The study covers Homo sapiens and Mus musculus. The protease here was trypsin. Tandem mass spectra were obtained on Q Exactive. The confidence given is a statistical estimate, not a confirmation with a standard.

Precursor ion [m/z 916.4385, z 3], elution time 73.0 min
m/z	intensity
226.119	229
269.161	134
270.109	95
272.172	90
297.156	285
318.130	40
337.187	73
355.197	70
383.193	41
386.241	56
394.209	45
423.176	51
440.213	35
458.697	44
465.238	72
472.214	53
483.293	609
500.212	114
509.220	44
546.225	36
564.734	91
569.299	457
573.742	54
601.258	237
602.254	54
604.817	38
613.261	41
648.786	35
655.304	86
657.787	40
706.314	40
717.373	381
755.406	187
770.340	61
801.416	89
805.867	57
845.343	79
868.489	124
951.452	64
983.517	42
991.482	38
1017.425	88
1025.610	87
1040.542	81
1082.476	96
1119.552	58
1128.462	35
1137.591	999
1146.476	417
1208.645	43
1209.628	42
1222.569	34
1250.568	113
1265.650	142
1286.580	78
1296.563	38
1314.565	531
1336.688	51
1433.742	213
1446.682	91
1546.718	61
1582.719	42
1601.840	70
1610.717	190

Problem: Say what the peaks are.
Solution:
y4: 386.24
y5 +P: 483.29
y8 +GSQ: 755.41
y9 +L: 868.49
y10 +D: 983.52
y11 +G: 1040.54
y12 +P: 1137.59
y12++: 569.30
y13++ +A: 604.82
y14 +G: 1265.65
y15 +A: 1336.69
y16 +P: 1433.74
y16++: 717.37
y18 +PA: 1601.84
y18++: 801.42
b4: 472.21
b5 +E: 601.26
b7 +PM(+15.99): 845.34
b7++: 423.18
b8++ +A: 458.70
b9 +T: 1017.43
b9++: 509.22
b10 +E: 1146.48
b10++: 573.74
b12 +PA: 1314.57
b12++: 657.79
b13++ +P: 706.31
b15++ +AG: 770.34
b16 +A: 1610.72
b16++: 805.87
b9-H2O++: 500.21
b10-CH4SO: 1082.48
b10-H2O: 1128.46
b10-H2O++: 564.73
b11-H2O++: 613.26
b12-CH4SO: 1250.57
b12-H2O: 1296.56
b12-H2O++: 648.79
b16-CH4SO: 1546.72
a16: 1582.72
int. QP: 226.12
int. PGD: 270.11
int. APAG: 297.16
int. PAPA: 337.19
int. PGDL: 383.19
int. QPPA: 394.21
int. PGDLG: 440.21
int. PM(+15.99)ATE: 546.23

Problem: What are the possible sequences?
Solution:
#1 DRAEEPM(+15.99)ATEPAPAGAPGDLGSQPPAAK: 99%

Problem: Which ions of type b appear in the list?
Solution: b4, b5, b7, b8, b9, b10, b12, b13, b15 and b16.

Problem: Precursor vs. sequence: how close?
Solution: The error is +2.5 ppm, given a calculated m/z of 916.4362.

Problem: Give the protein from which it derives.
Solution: Clustered mitochondria protein homolog (CLUH, O75153, Homo sapiens), residues 1274 to 1301.